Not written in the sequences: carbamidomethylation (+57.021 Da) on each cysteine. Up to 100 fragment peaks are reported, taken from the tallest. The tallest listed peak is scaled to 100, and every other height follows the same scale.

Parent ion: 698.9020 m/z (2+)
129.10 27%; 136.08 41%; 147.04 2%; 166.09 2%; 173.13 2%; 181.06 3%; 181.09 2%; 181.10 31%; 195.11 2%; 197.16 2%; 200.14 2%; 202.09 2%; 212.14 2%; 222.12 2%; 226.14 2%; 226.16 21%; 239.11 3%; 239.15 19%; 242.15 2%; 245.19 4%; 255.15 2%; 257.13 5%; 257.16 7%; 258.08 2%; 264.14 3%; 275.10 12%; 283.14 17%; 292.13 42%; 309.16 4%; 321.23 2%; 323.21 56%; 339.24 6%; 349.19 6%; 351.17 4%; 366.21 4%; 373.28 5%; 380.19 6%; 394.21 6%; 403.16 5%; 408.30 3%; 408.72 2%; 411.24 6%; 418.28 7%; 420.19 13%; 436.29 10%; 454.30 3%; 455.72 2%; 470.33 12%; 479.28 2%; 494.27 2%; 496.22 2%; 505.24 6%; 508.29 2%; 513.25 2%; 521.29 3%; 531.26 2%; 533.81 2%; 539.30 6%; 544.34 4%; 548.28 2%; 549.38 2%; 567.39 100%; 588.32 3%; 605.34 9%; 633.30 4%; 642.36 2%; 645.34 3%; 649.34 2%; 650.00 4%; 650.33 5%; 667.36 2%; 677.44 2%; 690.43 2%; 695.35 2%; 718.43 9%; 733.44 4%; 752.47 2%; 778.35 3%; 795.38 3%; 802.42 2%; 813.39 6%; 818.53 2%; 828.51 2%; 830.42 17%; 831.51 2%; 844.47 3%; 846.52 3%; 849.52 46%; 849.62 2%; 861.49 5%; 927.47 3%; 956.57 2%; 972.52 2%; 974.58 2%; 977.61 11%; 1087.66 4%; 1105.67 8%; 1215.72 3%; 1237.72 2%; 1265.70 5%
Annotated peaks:
y_2 +LL 245.19
y_3 +K 373.28
y_4 +P 470.33
y_5 +P 567.39
y_7 +GQ 752.47
y_8 +P 849.52
y_9 +K 977.61
y_10 +Q 1105.67
b_2 +YQ 292.13
b_3 +Q 420.19
b_4 +K 548.28
b_5 +P 645.34
b_7 +GQ 830.42
b_8 +P 927.47
b_11 +PKL 1265.70
b_2-NH3 275.10
b_3-NH3 403.16
b_4-NH3 531.26
b_7-NH3 813.39
b_8-NH3++ 455.72
a_2 264.14
a_7 802.42
int(PP) 195.11
int(KP) 226.16
int(QQ) 257.13
int(QK) 257.16
int(PGQ) 283.14
int(PPK) 323.21
int(PKL) 339.24
int(PGQP) 380.19
int(QKPG) 411.24
int(PPKL) 436.29
int(PGQPPK) 605.34
Imm-Y 136.08
What it could be:
1) YQQKPGQPPKLL 0.99
Chemical formula: C65H105N17O17 | Monoisotopic mass: 1395.7874 Da | Error: +1.4 ppm | Cleavages seen: 9 of 11 | Precursor neutral mass: 1395.789 Da | Residues the ladder does not order: Y1-Q2, G6-Q7

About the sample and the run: The sample was sourced from Caenorhabditis elegans. Sample conditions: strain: syp-4::ha(ie29); gfp::cosa-1(meIs8); genotype: HA-tagged SYP-4, GFP-tagged COSA-1; material: meiotic nuclei from germline; time: young adult (48 hours after L1); medium: peptone-enriched nematode growth medium with E. coli OP50; treatment: bait: anti-HA antibody (SYP-4::HA); extract: anti-HA immunoprecipitation, in-gel digestion. Enzymatic digestion was performed using chymotrypsin.